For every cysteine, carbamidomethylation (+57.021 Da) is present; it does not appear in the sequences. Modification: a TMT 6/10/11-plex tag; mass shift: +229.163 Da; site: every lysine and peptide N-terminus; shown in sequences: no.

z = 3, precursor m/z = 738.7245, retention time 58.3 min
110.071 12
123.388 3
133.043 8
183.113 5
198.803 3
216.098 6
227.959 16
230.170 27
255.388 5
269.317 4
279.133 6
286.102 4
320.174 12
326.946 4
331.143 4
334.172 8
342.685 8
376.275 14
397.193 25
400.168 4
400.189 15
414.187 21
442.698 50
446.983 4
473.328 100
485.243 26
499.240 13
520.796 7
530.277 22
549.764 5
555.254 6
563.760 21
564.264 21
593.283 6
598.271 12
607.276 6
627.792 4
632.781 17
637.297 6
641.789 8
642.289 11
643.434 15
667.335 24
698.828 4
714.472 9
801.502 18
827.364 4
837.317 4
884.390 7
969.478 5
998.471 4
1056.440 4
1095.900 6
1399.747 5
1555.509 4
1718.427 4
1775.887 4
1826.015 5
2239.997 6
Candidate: GQDHCGIESSISAGLPK
Probability correct: 99%
Modified residues: only the fixed ones | Explained intensity: 65% | Cleavages seen: 12 of 16 | Protein: Cathepsin B, isoform A (CtsB, Q9VY87) | Location: 323-339 | Order not shown by the fragments: G1-D3, S10-I11, G14-L15
Peaks accounted for:
mz,ion
473.328,y_2
442.698,b_6 2+
230.170,tag ion
667.335,b_4
530.277,b_3
414.187,b_5 2+
564.264,b_8 2+ 13C
563.760,b_8 2+
801.502,y_6
643.434,y_4
376.275,y_1
499.240,b_7 2+
598.271,b_9-H2O 2+
110.071,imm(H)
642.289,b_10-H2O 2+ 13C
714.472,y_5
133.043,imm(C(cam))
334.172,b_4 2+
641.789,b_10-H2O 2+
884.390,b_6
607.276,b_9 2+
216.098,internal SAG
698.828,b_11-NH3 2+
331.143,internal CGI
827.364,b_5

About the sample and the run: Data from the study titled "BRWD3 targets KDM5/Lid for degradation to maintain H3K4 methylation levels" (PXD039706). Origin (species): Drosophila melanogaster. Recorded for this sample: material: embryos; time: 18-24 h after egg laying; extract: anti-HA immunoprecipitation; mixed conditions: BRWD3-HA IP and Oregon-R control IP, 3 replicates each. Protease: trypsin. The spectra come from Orbitrap Fusion, and fragmentation was by HCD.